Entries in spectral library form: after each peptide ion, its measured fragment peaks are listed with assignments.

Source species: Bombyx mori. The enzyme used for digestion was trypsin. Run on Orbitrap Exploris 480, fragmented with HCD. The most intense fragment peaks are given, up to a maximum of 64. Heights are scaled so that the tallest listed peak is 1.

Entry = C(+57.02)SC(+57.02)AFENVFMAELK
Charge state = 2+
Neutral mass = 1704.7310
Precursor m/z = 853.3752
MZ | height | assignment
---: | ---: | ---:
155.082 | 0.25 | 
157.061 | 0.39 | 
159.093 | 0.38 | 
169.098 | 0.86 | 
169.134 | 0.25 | 
171.114 | 0.22 | 
175.120 | 0.66 | 
183.149 | 0.28 | 
185.165 | 0.21 | 
197.129 | 0.26 | 
199.145 | 0.21 | 
204.081 | 0.30 | internal C(+57.02)A-CO
211.145 | 0.20 | 
213.087 | 0.25 | 
215.140 | 0.20 | 
220.076 | 0.86 | a2
226.119 | 0.23 | 
230.114 | 0.34 | 
232.075 | 0.31 | internal C(+57.02)A
244.164 | 0.22 | 
248.071 | 0.81 | b2
260.198 | 0.69 | y2
268.166 | 0.76 | 
275.127 | 0.37 | 
299.082 | 0.21 | 
317.093 | 0.46 | 
332.128 | 0.23 | internal MAE
367.235 | 0.25 | 
371.229 | 0.34 | y3-H2O
379.144 | 0.23 | internal C(+57.02)AF
388.129 | 0.41 | 
389.243 | 0.28 | y3
390.092 | 0.83 | b3-H2O
408.102 | 1.00 | b3
460.276 | 0.68 | y4
479.130 | 0.29 | 
509.803 | 0.20 | 
510.309 | 0.26 | 
591.322 | 0.59 | y5
630.856 | 0.24 | 
646.380 | 0.27 | 
652.364 | 0.21 | 
683.425 | 0.59 | 
692.308 | 0.24 | 
738.389 | 0.95 | y6
754.465 | 0.47 | 
820.475 | 0.25 | 
825.508 | 0.39 | 
837.467 | 0.33 | y7
866.401 | 0.21 | 
867.394 | 0.26 | 
912.530 | 0.77 | 
919.535 | 0.50 | 
951.510 | 0.54 | y8
952.526 | 0.22 | 
1011.596 | 0.39 | 
1012.611 | 0.43 | 
1080.545 | 0.90 | y9
1179.682 | 0.27 | 
1227.615 | 0.93 | y10
1278.753 | 0.66 | 
1279.762 | 0.69 | 
1298.649 | 0.65 | y11
1458.686 | 0.34 | y12
//
P(correct): 99%

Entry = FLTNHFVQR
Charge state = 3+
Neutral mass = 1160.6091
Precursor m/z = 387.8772
MZ | height | assignment
---: | ---: | ---:
121.085 | 0.36 | 
127.087 | 0.12 | 
128.107 | 0.25 | 
129.103 | 0.54 | 
130.087 | 0.31 | 
132.081 | 0.11 | 
136.076 | 0.13 | 
143.118 | 0.13 | 
146.064 | 0.14 | 
147.113 | 0.52 | 
155.082 | 0.23 | 
157.134 | 0.68 | 
158.092 | 0.11 | y1-NH3
159.093 | 0.30 | 
170.060 | 0.35 | 
173.093 | 0.40 | 
173.129 | 0.79 | 
175.119 | 0.94 | y1
183.077 | 0.25 | 
185.129 | 0.29 | 
187.108 | 0.15 | 
187.143 | 0.10 | 
201.087 | 0.18 | 
201.123 | 0.13 | 
215.140 | 0.17 | 
233.130 | 0.18 | 
233.166 | 0.39 | a2
243.135 | 0.17 | 
254.115 | 0.16 | 
255.148 | 0.11 | 
260.198 | 0.43 | 
272.171 | 0.18 | 
288.205 | 0.10 | 
303.178 | 0.12 | y2
312.180 | 0.11 | 
314.172 | 0.24 | 
343.691 | 0.48 | y5^2
350.220 | 0.12 | 
353.158 | 0.12 | internal TNH
371.230 | 0.16 | 
383.688 | 0.14 | 
392.197 | 0.11 | y6-NH3^2
400.714 | 0.12 | y6^2
401.206 | 0.24 | 
402.249 | 0.35 | y3
403.203 | 0.34 | 
422.683 | 0.10 | 
442.724 | 0.23 | y7-NH3^2
451.236 | 0.21 | y7^2
474.233 | 0.18 | 
486.348 | 0.10 | 
488.255 | 0.12 | 
502.325 | 0.21 | 
507.779 | 0.13 | y8^2
513.316 | 0.22 | 
549.315 | 0.65 | y4
573.370 | 1.00 | 
577.348 | 0.16 | 
589.333 | 0.55 | 
660.397 | 0.42 | 
676.377 | 0.19 | 
686.375 | 0.29 | y5
733.323 | 0.15 | 
800.420 | 0.16 | y6
//
P(correct): 99%

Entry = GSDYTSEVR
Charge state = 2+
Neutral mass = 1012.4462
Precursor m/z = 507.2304
MZ | height | assignment
---: | ---: | ---:
110.072 | 0.13 | 
112.087 | 0.01 | imm R-NH3
117.066 | 0.20 | a2
120.081 | 0.02 | 
127.051 | 0.20 | b2-H2O
129.103 | 0.05 | 
130.086 | 0.02 | 
136.076 | 0.60 | imm Y
145.061 | 0.20 | b2
147.113 | 0.03 | 
157.061 | 0.02 | 
158.093 | 0.05 | y1-NH3
159.077 | 0.02 | 
167.094 | 0.05 | 
170.093 | 0.05 | 
171.077 | 0.02 | 
175.072 | 0.02 | internal SD-CO
175.119 | 0.19 | y1
185.056 | 0.07 | internal SD-H2O
201.124 | 0.02 | 
203.067 | 0.04 | internal SD
217.083 | 0.02 | internal SE
224.067 | 0.02 | 
233.093 | 0.02 | 
237.123 | 0.03 | y4-NH3^2
242.078 | 0.38 | b3-H2O
251.103 | 0.27 | internal DY-CO
257.161 | 0.06 | y2-NH3
260.088 | 0.18 | b3
265.118 | 0.04 | internal YT
274.188 | 0.32 | y2
279.097 | 0.04 | internal DY
300.119 | 0.01 | internal TSE-H2O
318.130 | 0.03 | internal TSE
320.126 | 0.01 | 
330.110 | 0.02 | 
334.142 | 0.01 | 
335.150 | 0.03 | 
361.135 | 0.01 | 
364.679 | 0.01 | 
368.684 | 0.03 | y6-H2O^2
377.146 | 0.04 | 
378.132 | 0.02 | 
380.146 | 0.02 | internal DYT
395.155 | 0.05 | 
403.231 | 0.07 | y3
417.194 | 0.03 | 
426.200 | 0.06 | y7-H2O^2
460.711 | 0.01 | 
473.241 | 0.02 | y4-NH3
490.264 | 0.55 | y4
498.227 | 0.04 | prec-H2O^2
524.200 | 0.02 | b5
534.269 | 0.02 | 
547.282 | 0.03 | 
555.290 | 0.01 | 
573.301 | 0.05 | y5-H2O
574.289 | 0.02 | y5-NH3
591.311 | 1.00 | y5
601.296 | 0.03 | 
736.362 | 0.08 | y6-H2O
754.375 | 0.51 | y6
851.391 | 0.06 | y7-H2O
869.402 | 0.35 | y7
//
P(correct): 99%

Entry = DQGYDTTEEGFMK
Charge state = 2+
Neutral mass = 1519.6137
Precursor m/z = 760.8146
MZ | height | assignment
---: | ---: | ---:
159.092 | 0.15 | 
175.120 | 0.15 | 
181.060 | 0.07 | 
184.072 | 0.08 | 
185.092 | 0.05 | 
187.108 | 0.25 | 
193.097 | 0.12 | internal GY-CO
199.071 | 0.06 | internal DT-H2O
201.124 | 0.05 | 
209.056 | 0.16 | 
210.039 | 0.07 | 
215.102 | 0.08 | 
216.098 | 0.11 | a2
217.082 | 0.05 | internal DT
221.092 | 0.05 | internal GY
226.082 | 0.20 | b2-H2O
227.066 | 0.40 | b2-NH3
244.093 | 1.00 | b2
244.164 | 0.13 | 
256.093 | 0.07 | 
258.144 | 0.05 | 
260.196 | 0.05 | 
266.077 | 0.07 | 
278.154 | 0.22 | y2
283.105 | 0.08 | b3-H2O
284.088 | 0.21 | b3-NH3
288.205 | 0.10 | 
301.115 | 0.67 | b3
333.191 | 0.06 | 
334.138 | 0.05 | internal EGF
336.119 | 0.05 | internal GYD
387.196 | 0.05 | 
401.145 | 0.07 | 
402.158 | 0.06 | 
413.220 | 0.05 | 
418.242 | 0.05 | 
419.157 | 0.11 | 
419.242 | 0.08 | 
425.224 | 0.11 | y3
436.185 | 0.11 | 
445.172 | 0.05 | 
482.244 | 0.41 | y4
520.212 | 0.05 | 
593.269 | 0.06 | 
611.288 | 0.28 | y5
631.339 | 0.12 | 
690.358 | 0.05 | 
696.339 | 0.12 | 
717.381 | 0.07 | 
722.314 | 0.04 | y6-H2O
725.372 | 0.04 | 
729.371 | 0.08 | 
740.327 | 0.20 | y6
742.371 | 0.24 | 
744.359 | 0.05 | 
841.377 | 0.30 | y7
924.413 | 0.05 | y8-H2O
942.425 | 0.41 | y8
1039.441 | 0.11 | y9-H2O
1057.453 | 0.73 | y9
1220.513 | 0.21 | y10
1259.520 | 0.07 | y11-H2O
1277.539 | 0.77 | y11
1305.658 | 0.06 | 
//
P(correct): 99%

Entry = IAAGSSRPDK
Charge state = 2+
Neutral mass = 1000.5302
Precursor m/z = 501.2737
MZ | height | assignment
---: | ---: | ---:
110.071 | 0.06 | 
112.087 | 0.02 | imm R-NH3
115.087 | 0.07 | internal AA-CO
127.087 | 0.03 | 
129.066 | 0.03 | internal AG
129.103 | 0.25 | y1-H2O
130.087 | 0.14 | y1-NH3
141.103 | 0.20 | 
143.082 | 0.04 | internal AA
147.113 | 0.26 | y1
157.134 | 0.57 | a2
166.087 | 0.03 | 
175.119 | 0.12 | 
177.067 | 0.03 | 
185.129 | 0.61 | b2
186.161 | 0.03 | 
191.086 | 0.05 | 
230.080 | 0.02 | 
232.140 | 0.10 | 
244.166 | 0.03 | 
246.181 | 0.03 | 
256.166 | 0.05 | b3
258.146 | 0.02 | 
299.139 | 0.02 | 
340.691 | 0.05 | 
341.187 | 0.03 | y3-H2O
347.170 | 0.04 | 
359.194 | 0.04 | y3
372.227 | 0.04 | 
373.694 | 0.09 | y7^2
393.219 | 0.02 | 
400.207 | 0.04 | y8-H2O^2
409.213 | 0.25 | y8^2
437.218 | 0.09 | 
443.246 | 0.03 | 
444.732 | 0.18 | y9^2
455.755 | 0.02 | 
459.235 | 0.05 | 
478.259 | 0.03 | 
484.224 | 0.03 | 
494.272 | 0.03 | 
540.315 | 0.03 | 
600.274 | 0.05 | 
602.330 | 0.07 | y5
618.286 | 0.04 | 
629.360 | 0.04 | 
671.312 | 0.10 | 
689.338 | 0.19 | 
700.400 | 0.03 | 
742.358 | 0.05 | 
746.381 | 0.44 | y7
755.406 | 0.18 | 
760.356 | 0.07 | 
783.307 | 0.06 | 
787.432 | 0.07 | 
799.409 | 0.04 | y8-H2O
800.396 | 0.05 | y8-NH3
817.217 | 0.03 | 
817.419 | 1.00 | y8
826.474 | 0.03 | 
854.474 | 0.05 | 
855.463 | 0.03 | 
864.330 | 0.04 | 
888.455 | 0.59 | y9
//
P(correct): 99%

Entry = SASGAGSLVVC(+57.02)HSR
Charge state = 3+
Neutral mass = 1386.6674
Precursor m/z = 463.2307
MZ | height | assignment
---: | ---: | ---:
144.122 | 0.06 | 
145.061 | 0.14 | 
147.078 | 0.06 | 
147.113 | 0.38 | 
156.077 | 0.08 | 
158.093 | 0.24 | y1-NH3
159.077 | 0.29 | b2
165.103 | 0.14 | 
169.134 | 0.07 | 
171.077 | 0.06 | 
171.113 | 0.33 | 
173.093 | 0.09 | 
173.129 | 0.06 | 
175.119 | 0.47 | y1
181.134 | 0.22 | 
197.129 | 0.08 | 
198.088 | 0.06 | internal ASG-H2O
209.126 | 0.13 | 
216.098 | 0.09 | internal ASG
240.135 | 0.09 | 
251.104 | 0.19 | 
251.151 | 0.07 | 
261.088 | 0.12 | 
262.150 | 0.08 | y2
266.162 | 0.15 | 
284.172 | 0.33 | 
306.160 | 0.08 | 
321.155 | 0.06 | 
338.183 | 0.30 | 
369.675 | 0.19 | 
397.257 | 0.15 | 
399.206 | 0.09 | 
413.217 | 0.09 | 
413.712 | 0.06 | 
418.172 | 0.06 | 
419.204 | 0.07 | 
445.231 | 0.08 | 
454.728 | 0.17 | 
475.266 | 0.10 | 
512.285 | 0.13 | 
527.335 | 0.10 | 
559.242 | 0.25 | y4
582.255 | 0.15 | 
585.341 | 0.06 | 
604.304 | 0.14 | 
610.246 | 0.22 | 
619.294 | 0.17 | 
627.310 | 0.28 | 
628.246 | 0.06 | 
645.333 | 0.13 | 
649.338 | 0.07 | 
655.319 | 0.09 | 
658.312 | 0.41 | y5
717.391 | 0.13 | 
725.389 | 0.06 | 
738.344 | 0.35 | 
751.363 | 0.06 | 
756.354 | 1.00 | 
757.373 | 0.47 | y6
779.323 | 0.14 | 
796.507 | 0.11 | 
870.466 | 0.14 | y7
957.496 | 0.07 | y8
1014.518 | 0.11 | y9
//
P(correct): 99%